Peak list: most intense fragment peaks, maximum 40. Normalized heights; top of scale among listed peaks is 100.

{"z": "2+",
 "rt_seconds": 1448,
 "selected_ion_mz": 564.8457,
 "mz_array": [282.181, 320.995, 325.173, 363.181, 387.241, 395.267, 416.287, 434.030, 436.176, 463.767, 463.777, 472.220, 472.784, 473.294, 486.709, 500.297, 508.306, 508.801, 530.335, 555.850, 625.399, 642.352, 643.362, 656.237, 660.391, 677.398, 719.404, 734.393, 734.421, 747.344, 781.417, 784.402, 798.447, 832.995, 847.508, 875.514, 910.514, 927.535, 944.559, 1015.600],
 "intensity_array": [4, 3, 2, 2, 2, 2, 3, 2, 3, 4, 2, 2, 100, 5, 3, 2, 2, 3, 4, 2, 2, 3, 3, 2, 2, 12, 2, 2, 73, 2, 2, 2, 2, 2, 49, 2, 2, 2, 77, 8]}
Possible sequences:
* IAPLGFNLGVK 0.99
Mods: none; Precursor error: +5.8 ppm; Matched intensity: 83%; Backbone bonds with an ion: 7 of 10; Neutral mass: 1127.677 Da
Fragment assignments: 416.29 (y4), 530.34 (y5), 677.40 (y6), 734.42 (y7), 847.51 (y8), 944.56 (y9), 472.78 (y9++), 1015.60 (y10), 508.31 (y10++), 282.18 (b3), 395.27 (b4), 927.54 (y9-NH3)

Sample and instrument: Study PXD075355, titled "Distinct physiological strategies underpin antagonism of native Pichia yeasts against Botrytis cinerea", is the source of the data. Organisms in this study: Pichia kudriavzevii and Pichia kluyveri. The study examines the physiological strategies by which native Pichia yeasts antagonise the grey mould fungus Botrytis cinerea. Proteomes of Pichia kluyveri and Pichia kudriavzevii grown in mono-culture were profiled by label-free proteomics; only one run per species is deposited here. Proteins were proteolysed with trypsin. These spectra were measured on timsTOF Pro.